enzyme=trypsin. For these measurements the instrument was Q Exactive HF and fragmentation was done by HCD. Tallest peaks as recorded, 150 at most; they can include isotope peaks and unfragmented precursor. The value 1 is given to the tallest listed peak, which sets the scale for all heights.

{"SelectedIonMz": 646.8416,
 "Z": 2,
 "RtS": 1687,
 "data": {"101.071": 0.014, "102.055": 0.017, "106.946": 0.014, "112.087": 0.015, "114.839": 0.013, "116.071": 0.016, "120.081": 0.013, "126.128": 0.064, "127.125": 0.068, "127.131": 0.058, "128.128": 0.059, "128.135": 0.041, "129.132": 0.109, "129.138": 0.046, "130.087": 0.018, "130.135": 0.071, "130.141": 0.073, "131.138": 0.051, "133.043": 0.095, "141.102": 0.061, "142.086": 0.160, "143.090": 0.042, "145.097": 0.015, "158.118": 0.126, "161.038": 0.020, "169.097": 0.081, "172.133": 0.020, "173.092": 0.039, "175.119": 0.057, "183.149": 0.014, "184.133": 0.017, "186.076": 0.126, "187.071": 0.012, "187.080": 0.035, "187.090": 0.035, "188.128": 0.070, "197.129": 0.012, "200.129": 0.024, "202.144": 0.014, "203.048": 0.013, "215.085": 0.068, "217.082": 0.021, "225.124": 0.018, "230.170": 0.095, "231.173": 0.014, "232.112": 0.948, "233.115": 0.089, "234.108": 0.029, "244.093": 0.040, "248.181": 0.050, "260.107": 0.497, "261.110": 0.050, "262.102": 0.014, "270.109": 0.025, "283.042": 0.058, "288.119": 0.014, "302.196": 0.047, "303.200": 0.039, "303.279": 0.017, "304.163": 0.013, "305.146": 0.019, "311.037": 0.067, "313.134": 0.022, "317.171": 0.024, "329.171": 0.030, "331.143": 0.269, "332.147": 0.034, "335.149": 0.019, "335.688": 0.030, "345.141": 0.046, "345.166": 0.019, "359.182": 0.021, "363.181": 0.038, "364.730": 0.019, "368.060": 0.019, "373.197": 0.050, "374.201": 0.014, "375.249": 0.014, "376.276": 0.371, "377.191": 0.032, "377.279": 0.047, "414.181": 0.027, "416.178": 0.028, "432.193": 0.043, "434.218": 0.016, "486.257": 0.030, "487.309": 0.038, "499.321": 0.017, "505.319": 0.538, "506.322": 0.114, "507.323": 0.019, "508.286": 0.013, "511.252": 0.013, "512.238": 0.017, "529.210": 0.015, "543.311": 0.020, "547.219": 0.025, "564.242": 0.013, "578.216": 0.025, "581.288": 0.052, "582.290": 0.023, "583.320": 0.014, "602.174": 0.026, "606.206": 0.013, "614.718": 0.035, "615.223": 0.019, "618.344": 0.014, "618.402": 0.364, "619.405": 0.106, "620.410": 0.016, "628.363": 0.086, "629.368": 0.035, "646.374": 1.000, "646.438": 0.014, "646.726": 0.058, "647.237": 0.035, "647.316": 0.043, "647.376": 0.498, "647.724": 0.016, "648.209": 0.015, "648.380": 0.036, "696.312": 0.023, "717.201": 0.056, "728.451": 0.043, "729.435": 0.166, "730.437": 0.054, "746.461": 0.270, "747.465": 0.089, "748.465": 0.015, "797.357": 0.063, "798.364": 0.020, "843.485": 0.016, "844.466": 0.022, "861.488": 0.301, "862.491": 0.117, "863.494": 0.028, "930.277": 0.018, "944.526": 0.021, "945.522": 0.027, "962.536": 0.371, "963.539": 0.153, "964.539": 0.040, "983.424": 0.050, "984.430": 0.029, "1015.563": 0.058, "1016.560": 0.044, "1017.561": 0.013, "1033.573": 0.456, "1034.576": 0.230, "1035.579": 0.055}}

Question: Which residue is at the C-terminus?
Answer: Lysine, symbol K.

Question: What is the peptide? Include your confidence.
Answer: C(+57.02)VATDQLEK(+229.16)
Conf.: 0.99

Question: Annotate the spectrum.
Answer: y1 at 376.276, y2 at 505.319, y3 at 618.402, y4 at 746.461, y5 at 861.488, y6 at 962.536, y7 at 1033.573, b2 at 260.107, b3 at 331.143, b4 at 432.193, b5 at 547.219, y2-H2O at 487.309, y4-H2O at 728.451, y4-NH3 at 729.435, y4-H2O++ at 364.730, y5-H2O at 843.485, y5-NH3 at 844.466, y6-H2O at 944.526, y7-H2O at 1015.563, y7-H2O++ at 508.286, b3-H2O at 313.134, b4-H2O at 414.181, b5-H2O at 529.210, a1 at 133.043, a2 at 232.112, int. AT-CO at 145.097, int. AT at 173.092, int. TD at 217.082, int. DQ at 244.093, int. ATD-H2O at 270.109, int. ATD at 288.119, int. TDQ at 345.141, int. ATDQ at 416.178, Imm-Q at 101.071, Imm-E at 102.055, intact tag at 230.170, reporter at 126.128, reporter at 127.125, reporter at 127.131, reporter at 128.128, reporter at 128.135, reporter at 129.132, reporter at 129.138, reporter at 130.135, reporter at 130.141, reporter at 131.138, intact tag iso1 at 231.173, a2 iso1 at 233.115, b2 iso1 at 261.110, b3 iso1 at 332.147, y1 iso1 at 377.279, y2 iso1 at 506.322, y2 iso2 at 507.323, y3 iso1 at 619.405, y3 iso2 at 620.410, y4-NH3 iso1 at 730.437, y4 iso1 at 747.465, y4 iso2 at 748.465, y5 iso1 at 862.491, y5 iso2 at 863.494, y6 iso1 at 963.539, y6 iso2 at 964.539, y7-H2O iso1 at 1016.560, y7-H2O iso2 at 1017.561, y7 iso1 at 1034.576, y7 iso2 at 1035.579